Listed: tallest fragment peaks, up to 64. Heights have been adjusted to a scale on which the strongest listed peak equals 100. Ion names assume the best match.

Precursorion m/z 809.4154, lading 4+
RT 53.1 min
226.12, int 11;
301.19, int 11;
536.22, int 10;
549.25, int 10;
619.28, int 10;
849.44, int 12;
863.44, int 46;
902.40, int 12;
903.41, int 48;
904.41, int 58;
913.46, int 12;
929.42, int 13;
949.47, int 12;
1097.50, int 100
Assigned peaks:
619.28: y5
929.42: y7 +YF
1097.50: y9 +PA
549.25: y9 2+
949.47: y26 3+
863.44: b16 2+
Plausible peptides:
  MKEIAEAYLGHPVTNAVITVPAYFNDSQR (tentative)
Precursor neutral mass: 3233.632 Da

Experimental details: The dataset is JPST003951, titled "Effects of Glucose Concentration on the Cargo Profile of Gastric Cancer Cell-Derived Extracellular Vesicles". Species sampled: Mus musculus. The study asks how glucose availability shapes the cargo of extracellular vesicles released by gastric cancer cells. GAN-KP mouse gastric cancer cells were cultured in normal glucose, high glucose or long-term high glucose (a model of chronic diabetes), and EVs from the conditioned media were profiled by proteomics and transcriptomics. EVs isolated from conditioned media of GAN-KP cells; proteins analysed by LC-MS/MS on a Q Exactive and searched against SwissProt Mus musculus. Experimental condition: strain: GAN-KP gastric cancer cells; material: extracellular vesicles from conditioned medium. Protein cleavage by trypsin. Acquisition instrument: Q Exactive.